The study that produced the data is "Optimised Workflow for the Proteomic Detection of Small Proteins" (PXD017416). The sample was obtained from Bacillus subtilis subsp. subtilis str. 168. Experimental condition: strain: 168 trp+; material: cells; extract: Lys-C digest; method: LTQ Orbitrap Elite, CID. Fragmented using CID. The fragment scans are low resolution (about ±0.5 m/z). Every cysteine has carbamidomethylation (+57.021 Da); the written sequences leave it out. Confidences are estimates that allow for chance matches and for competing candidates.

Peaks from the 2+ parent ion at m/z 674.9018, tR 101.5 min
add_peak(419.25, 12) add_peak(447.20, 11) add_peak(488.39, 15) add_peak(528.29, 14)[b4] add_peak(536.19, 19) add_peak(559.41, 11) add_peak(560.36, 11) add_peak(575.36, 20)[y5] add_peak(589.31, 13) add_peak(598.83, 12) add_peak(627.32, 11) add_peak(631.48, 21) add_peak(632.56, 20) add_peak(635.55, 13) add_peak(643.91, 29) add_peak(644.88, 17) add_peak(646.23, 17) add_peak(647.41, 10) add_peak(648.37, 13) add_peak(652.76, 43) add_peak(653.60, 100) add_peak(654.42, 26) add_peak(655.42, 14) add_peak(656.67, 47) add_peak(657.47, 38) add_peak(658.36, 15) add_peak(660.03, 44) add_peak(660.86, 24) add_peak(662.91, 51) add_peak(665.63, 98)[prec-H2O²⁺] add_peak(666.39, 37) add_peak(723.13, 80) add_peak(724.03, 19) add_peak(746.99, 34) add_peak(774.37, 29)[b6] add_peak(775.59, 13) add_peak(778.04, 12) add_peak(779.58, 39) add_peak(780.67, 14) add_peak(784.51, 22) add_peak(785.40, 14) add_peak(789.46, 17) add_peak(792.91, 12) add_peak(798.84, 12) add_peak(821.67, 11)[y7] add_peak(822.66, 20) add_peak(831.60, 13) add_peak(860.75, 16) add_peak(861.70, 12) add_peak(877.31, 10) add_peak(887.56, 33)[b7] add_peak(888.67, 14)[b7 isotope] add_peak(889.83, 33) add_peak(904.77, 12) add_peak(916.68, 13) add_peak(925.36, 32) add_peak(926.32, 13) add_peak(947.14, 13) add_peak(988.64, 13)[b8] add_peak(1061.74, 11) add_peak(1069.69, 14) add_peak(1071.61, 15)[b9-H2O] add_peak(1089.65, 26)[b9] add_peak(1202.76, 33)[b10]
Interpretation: [Carbamyl]-LNTRFVLTTLK
Certainty: more likely than not, 65%
Precursor neutral mass: 1347.789 Da